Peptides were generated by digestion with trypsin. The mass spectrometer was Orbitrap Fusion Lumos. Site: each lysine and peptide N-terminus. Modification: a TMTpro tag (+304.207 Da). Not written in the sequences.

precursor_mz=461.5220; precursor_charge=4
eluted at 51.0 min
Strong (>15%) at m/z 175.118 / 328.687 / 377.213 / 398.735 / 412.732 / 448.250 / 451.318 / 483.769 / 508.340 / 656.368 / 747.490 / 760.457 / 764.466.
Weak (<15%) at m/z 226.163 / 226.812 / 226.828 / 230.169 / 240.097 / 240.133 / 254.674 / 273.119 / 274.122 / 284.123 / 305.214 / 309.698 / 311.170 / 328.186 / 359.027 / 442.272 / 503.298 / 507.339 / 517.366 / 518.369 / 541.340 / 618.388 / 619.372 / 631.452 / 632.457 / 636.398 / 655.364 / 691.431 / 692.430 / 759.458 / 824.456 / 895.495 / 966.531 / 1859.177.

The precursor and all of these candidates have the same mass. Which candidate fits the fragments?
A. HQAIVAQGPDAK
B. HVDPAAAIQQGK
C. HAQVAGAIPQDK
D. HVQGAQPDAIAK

B
Matched b and y ions: 3 for A, 16 for B, 3 for C and 4 for D.

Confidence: confident, 99%
Fragment annotation: y1(2+) (226.16); PAA internal (240.13); y2(2+) (254.67); DPA internal (284.12); intact tag (305.21); PAAA internal (311.17); b3(2+) (328.69); b4(2+) (377.21); b5(2+) (412.73); b1 (442.27); b6(2+) (448.25); y1 (451.32); b7(2+) (483.77); y2 (508.34); b2 (541.34); y3-H2O (618.39); y3-NH3 (619.37); y3 (636.40); b3 (656.37); b5 (824.46); b6 (895.50); b7 (966.53)